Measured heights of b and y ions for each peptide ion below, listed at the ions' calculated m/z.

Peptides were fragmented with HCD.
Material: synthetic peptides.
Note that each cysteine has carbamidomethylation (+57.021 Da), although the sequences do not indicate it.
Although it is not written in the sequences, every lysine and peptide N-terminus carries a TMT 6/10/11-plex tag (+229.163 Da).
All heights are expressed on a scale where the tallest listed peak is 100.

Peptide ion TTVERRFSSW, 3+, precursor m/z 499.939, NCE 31
205.10 50 y1
292.13 30 y2
331.22 7 b1
408.74 7 b5 2+
419.72 100 y6 2+
432.27 43 b2
486.79 10 b6 2+
531.33 20 b3
647.36 18 b9 2+
660.38 70 b4
682.33 8 y5

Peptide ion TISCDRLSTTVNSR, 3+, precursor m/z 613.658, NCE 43
175.12 100 y1
262.15 23 y2
331.22 64 b1
376.19 25 y3
444.30 56 b2
475.26 24 y4
481.75 28 b6 2+
517.29 56 y9 2+
531.33 45 b3
538.29 4 b7 2+
576.31 30 y5
581.81 6 b8 2+
632.33 12 b9 2+
677.36 35 y6
682.86 25 b10 2+
691.36 17 b4
698.34 11 y12 2+
732.39 7 b11 2+
754.88 10 y13 2+
764.39 78 y7
789.41 13 b12 2+
806.39 50 b5
832.93 14 b13 2+
877.47 37 y8

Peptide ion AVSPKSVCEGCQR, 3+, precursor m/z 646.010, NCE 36
175.12 84 y1
301.21 88 b1
303.18 12 y2
400.28 73 b2
463.21 4 y3
471.31 57 b5 2+
487.31 61 b3
514.83 57 b6 2+
520.23 93 y4
564.36 88 b7 2+
644.38 52 b8 2+
649.27 14 y5
676.83 3 y9 2+
708.90 99 b9 2+
725.36 96 y10 2+
737.41 71 b10 2+
768.88 100 y11 2+
809.30 40 y6
817.43 44 b11 2+
818.41 78 y12 2+
881.46 62 b12 2+
908.37 21 y7
995.40 38 y8
1352.66 3 y9
1449.71 13 y10
1536.75 5 y11

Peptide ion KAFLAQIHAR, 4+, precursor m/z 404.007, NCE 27
175.12 14 y1
192.11 30 y3 2+
246.16 27 y2
248.65 9 y4 2+
294.22 2 b1 2+
312.68 1 y5 2+
329.74 12 b2 2+
348.20 2 y6 2+
383.21 80 y3
403.27 83 b3 2+
456.62 2 b8 3+
459.81 84 b4 2+
495.33 100 b5 2+
496.30 32 y4
559.36 72 b6 2+
615.90 8 b7 2+
624.36 9 y5
695.39 4 y6
989.65 2 b5

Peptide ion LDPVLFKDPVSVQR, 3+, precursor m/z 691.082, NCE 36
175.12 17 y1
303.18 2 y2
343.25 11 b1
458.28 75 b2
489.28 3 y4
555.33 5 b3
579.35 2 y8 2+
636.41 8 b7 2+
652.88 5 y9 2+
654.40 9 b4
685.40 100 y6
693.92 75 b8 2+
709.42 6 y10 2+
767.49 6 b5
791.98 5 b10 2+
800.43 5 y7
807.48 58 y12 2+
835.50 5 b11 2+
865.00 8 y13 2+
885.03 3 b12 2+
914.55 3 b6
949.06 5 b13 2+
1157.68 3 y8
1304.75 3 y9
1417.84 2 y10

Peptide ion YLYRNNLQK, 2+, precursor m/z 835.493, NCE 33
376.28 100 y1
393.23 40 b1
501.31 9 y6 2+
504.33 35 y2
506.32 33 b2
582.84 15 y7 2+
617.42 26 y3
639.38 11 y8 2+
647.86 18 b8 2+
669.38 11 b3
731.46 18 y4
825.48 25 b4
845.50 30 y5
1053.57 16 b6
1164.67 21 y7
1166.65 13 b7
1277.75 16 y8
1294.71 28 b8

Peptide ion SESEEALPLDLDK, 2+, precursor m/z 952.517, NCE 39
317.20 15 b1
376.28 100 y1
446.24 27 b2
491.30 16 y2
533.28 11 b3
604.39 47 y3
662.32 26 b4
719.41 14 y4
791.36 71 b5
832.50 4 y5
862.40 98 b6
929.55 68 y6
975.48 55 b7
1042.63 10 y7
1113.67 7 y8
1185.62 3 b9
1242.71 3 y9
1300.65 9 b10
1458.79 3 y11
1528.76 5 b12

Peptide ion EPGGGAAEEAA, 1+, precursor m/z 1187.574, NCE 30
359.21 78 b1
456.27 6 b2
513.29 10 b3
570.31 11 b4
627.33 15 b5
698.37 24 b6
769.40 21 b7
829.37 100 y10
898.45 33 b8
1027.49 39 b9
1098.53 25 b10

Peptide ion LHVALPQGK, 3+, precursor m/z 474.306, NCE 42
217.15 3 y2 2+
240.66 52 b2 2+
281.18 2 y3 2+
290.19 40 b3 2+
325.71 20 b4 2+
329.71 16 y4 2+
343.25 39 b1
376.28 11 y1
433.30 50 y2
480.31 100 b2
561.36 21 y3
579.38 19 b3
650.42 18 b4
658.41 21 y4
763.50 1 b5

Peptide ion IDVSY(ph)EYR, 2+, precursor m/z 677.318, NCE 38
175.12 81 y1
338.18 100 y2
343.25 31 b1
458.28 83 b2
467.22 4 y3
557.35 31 b3
644.38 31 b4
710.25 4 y4
797.29 12 y5
887.41 14 b5
896.35 44 y6
1011.38 26 y7
1016.45 31 b6
1179.52 14 b7

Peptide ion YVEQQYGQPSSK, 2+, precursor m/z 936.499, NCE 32
376.28 16 y1
393.23 34 b1
463.31 13 y2
492.30 25 b2
550.34 4 y3
621.34 28 b3
647.39 100 y4
749.40 20 b4
775.45 6 y5
832.47 28 y6
877.46 26 b5
995.54 21 y7
1040.53 14 b6
1097.55 10 b7
1123.59 8 y8
1225.61 29 b8
1251.65 7 y9
1380.70 8 y10
1409.69 2 b10
1479.76 6 y11
1496.72 1 b11

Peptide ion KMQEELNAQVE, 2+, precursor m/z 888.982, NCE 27
148.06 4 y1
247.13 7 y2
375.19 4 y3
552.81 11 b5 2+
587.43 5 b1
609.35 14 b6 2+
666.37 41 b7 2+
701.89 56 b8 2+
718.47 3 b2
765.92 100 b9 2+
815.46 45 b10 2+
846.53 2 b3
975.57 4 b4
1104.61 8 b5
1217.70 6 b6
1331.74 7 b7
1402.78 7 b8

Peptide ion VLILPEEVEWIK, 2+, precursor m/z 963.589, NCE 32
329.24 70 b1
376.28 57 y1
442.32 78 b2
489.36 22 y2
555.41 100 b3
668.49 93 b4
675.44 20 y3
804.48 7 y4
894.59 2 b6
903.55 4 y5
1023.63 3 b7
1032.59 2 y6
1122.70 2 b8
1251.74 1 b9
1258.69 16 y8
1371.77 3 y9